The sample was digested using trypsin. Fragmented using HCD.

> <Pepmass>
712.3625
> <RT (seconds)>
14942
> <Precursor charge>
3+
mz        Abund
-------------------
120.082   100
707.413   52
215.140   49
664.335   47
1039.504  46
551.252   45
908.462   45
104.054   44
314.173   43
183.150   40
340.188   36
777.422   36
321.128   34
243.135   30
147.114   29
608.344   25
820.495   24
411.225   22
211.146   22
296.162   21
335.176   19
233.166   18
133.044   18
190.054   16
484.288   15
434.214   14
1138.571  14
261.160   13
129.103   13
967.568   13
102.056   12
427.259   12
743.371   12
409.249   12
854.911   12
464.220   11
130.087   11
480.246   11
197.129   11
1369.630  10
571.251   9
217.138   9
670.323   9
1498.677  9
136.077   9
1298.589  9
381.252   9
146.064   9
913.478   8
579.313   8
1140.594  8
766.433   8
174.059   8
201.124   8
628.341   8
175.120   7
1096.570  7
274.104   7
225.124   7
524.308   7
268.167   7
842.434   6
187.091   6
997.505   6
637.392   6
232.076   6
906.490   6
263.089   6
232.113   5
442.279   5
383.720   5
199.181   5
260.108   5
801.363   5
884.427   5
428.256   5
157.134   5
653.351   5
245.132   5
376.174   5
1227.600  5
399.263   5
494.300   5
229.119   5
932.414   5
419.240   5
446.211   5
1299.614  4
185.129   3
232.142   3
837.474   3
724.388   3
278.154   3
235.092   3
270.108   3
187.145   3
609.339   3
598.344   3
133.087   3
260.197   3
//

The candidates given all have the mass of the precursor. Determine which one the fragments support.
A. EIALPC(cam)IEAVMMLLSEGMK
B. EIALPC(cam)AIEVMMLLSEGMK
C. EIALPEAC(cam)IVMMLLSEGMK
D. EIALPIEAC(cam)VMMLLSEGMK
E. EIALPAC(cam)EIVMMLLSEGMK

EIALPIEAC(cam)VMMLLSEGMK, candidate D. Matched b and y ions stand at 18 for A, 18 for B, 21 for C, 24 for D and 19 for E.

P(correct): 0.99
Marked peaks:
215.140 → a2
664.335 → y6
1039.504 → y9
551.252 → y5
908.462 → y8
104.054 → immonium M
314.173 → b3
183.150 → internal-LP-CO
340.188 → internal-PIE
777.422 → y7
243.135 → b2
147.114 → y1
411.225 → internal-PIEA
211.146 → internal-LP
296.162 → b3-H2O
335.176 → y3
133.044 → immonium C(cam)
1138.571 → y10
129.103 → y1-H2O
102.056 → a1
427.259 → b4
409.249 → b4-H2O
854.911 → y15²⁺
464.220 → y4
130.087 → y1-NH3
1369.630 → y12
217.138 → internal-ML-CO
670.323 → internal-PIEAC(cam)V
1498.677 → y13
1298.589 → y11
766.433 → b7
201.124 → internal-LS
1096.570 → b10
274.104 → internal-SEG
225.124 → b2-H2O
524.308 → b5
997.505 → b9
637.392 → b6
232.076 → internal-AC(cam)
263.089 → internal-MM
232.113 → internal-C(cam)V-CO
260.108 → internal-C(cam)V
157.134 → internal-IA-CO
245.132 → internal-ML
376.174 → internal-MML
1227.600 → b11
399.263 → a4
446.211 → y4-H2O
185.129 → internal-IA
837.474 → b8
278.154 → y2
235.092 → internal-MM-CO